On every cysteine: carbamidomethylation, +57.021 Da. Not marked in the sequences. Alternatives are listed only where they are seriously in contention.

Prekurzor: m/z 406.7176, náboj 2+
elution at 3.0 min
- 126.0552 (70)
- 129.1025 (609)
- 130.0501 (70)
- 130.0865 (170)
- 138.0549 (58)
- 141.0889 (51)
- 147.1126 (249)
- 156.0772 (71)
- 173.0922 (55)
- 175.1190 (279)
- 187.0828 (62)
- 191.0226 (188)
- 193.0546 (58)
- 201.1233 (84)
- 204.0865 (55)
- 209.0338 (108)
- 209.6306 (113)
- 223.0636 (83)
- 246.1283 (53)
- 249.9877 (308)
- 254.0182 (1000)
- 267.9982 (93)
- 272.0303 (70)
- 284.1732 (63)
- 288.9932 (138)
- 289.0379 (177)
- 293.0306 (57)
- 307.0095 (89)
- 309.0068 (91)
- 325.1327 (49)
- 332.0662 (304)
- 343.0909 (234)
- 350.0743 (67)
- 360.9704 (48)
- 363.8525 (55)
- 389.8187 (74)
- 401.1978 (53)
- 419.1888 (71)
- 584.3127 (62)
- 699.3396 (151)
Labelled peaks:
- 147.1126: y1
- 284.1732: y2
- 584.3127: y5
- 699.3396: y6
- 129.1025: y1-H2O
- 130.0865: y1-NH3
- 201.1233: a2
Call: LDQATHK - good, 90%
Mods: none; Formula: C34H57N11O12; Error: +2.3 ppm; Explained intensity: 24%; Cleavages seen: 4 of 6; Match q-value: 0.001

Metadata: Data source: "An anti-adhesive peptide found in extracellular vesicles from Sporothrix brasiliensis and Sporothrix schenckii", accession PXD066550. The biological material was derived from Sporothrix sp. Digest: trypsin. Note that the data were acquired on Orbitrap Exploris 480 with HCD fragmentation.